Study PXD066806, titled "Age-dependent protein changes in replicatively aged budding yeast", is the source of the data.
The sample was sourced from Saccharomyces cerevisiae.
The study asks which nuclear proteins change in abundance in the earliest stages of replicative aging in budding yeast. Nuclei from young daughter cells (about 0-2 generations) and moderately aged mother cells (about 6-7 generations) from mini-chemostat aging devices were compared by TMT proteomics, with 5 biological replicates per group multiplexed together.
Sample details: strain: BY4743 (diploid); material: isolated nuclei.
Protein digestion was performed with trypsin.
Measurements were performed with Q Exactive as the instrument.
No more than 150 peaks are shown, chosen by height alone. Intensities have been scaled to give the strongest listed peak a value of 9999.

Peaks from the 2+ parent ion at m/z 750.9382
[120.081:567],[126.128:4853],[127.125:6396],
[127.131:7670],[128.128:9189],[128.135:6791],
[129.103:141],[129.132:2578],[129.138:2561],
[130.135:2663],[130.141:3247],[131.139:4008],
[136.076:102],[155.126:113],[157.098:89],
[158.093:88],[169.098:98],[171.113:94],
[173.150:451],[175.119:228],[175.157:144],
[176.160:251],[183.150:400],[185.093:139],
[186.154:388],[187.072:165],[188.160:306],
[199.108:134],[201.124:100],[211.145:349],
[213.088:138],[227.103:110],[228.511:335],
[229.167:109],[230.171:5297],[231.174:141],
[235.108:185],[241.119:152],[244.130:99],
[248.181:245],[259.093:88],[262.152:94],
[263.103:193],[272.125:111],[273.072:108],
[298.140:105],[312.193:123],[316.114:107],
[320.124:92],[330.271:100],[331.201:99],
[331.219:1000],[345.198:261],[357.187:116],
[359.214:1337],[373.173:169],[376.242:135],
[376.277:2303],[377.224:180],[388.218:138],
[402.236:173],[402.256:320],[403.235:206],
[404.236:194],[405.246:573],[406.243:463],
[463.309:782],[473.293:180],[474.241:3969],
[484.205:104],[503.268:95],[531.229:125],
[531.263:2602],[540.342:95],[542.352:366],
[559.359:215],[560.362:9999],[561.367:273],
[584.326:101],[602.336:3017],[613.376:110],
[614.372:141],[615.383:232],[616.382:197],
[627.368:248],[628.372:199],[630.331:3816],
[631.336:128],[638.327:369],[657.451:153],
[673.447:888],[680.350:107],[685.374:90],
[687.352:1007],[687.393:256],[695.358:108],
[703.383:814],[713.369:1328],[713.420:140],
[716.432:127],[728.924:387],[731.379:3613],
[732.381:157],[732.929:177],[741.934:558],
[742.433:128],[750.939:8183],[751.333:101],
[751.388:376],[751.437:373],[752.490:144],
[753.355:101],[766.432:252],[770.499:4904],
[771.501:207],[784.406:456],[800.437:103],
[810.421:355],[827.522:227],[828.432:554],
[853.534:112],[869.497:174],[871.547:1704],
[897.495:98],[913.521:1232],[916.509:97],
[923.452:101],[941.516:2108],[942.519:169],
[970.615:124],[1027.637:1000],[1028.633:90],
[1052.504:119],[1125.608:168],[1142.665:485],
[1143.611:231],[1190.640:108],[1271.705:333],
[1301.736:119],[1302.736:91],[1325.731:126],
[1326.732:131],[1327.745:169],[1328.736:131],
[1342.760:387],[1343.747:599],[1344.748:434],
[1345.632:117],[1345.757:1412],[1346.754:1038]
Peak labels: y1 = 376.277; y2 = 463.309; y3 = 560.362; y4 = 673.447; y5 = 770.499; y6 = 871.547; y7 = 970.615; y8 = 1027.637; y9 = 1142.665; b1 = 359.214; b2 = 474.241; b3 = 531.263; b4 = 630.331; b5 = 731.379; b6 = 828.432; b7 = 941.516; b9 = 1125.608; y3-18 = 542.352; y6-18 = 853.534; b5-18 = 713.369; b6-18 = 810.421; a1 = 331.219; a3 = 503.268; a4 = 602.336; a5 = 703.383; a6 = 800.437; a7 = 913.521; precursor-18^2+ = 741.934; precursor^2+ = 750.939; int GV-28 = 129.103; int GV = 157.098; int TP-28 = 171.113; int PL-28 = 183.150; int PS = 185.093; int TP = 199.108; int VT = 201.124; int PL = 211.145; int DGV = 272.125; int TPL = 312.193; int DGVT = 373.173; cleaved tag = 230.171; reporter = 126.128; reporter = 127.125; reporter = 127.131; reporter = 128.128; reporter = 128.135; reporter = 129.132; reporter = 129.138; reporter = 130.135; reporter = 130.141; reporter = 131.139; cleaved tag iso1 = 231.174; y3 iso1 = 561.367; b4 iso1 = 631.336; b5 iso1 = 732.381; precursor-18^2+ iso1 = 742.433; precursor^2+ iso1 = 751.437; y5 iso1 = 771.501; b7 iso1 = 942.519; y8 iso1 = 1028.633
Proposed sequence: [+229.1629]-EDGVTPLPSK[+229.1629] [99%]
Modifications: a TMT 6/10/11-plex tag on the N-terminus and a TMT 6/10/11-plex tag on K10
Elemental formula: C61[13C]8H115N13[15N]2O21
Calculated monoisotopic mass: 1499.8601 Da
Cleavages seen: 9 of 9
Organism: Saccharomyces cerevisiae
Observed mass: 1499.862 Da
Order not fixed by the main ion series: none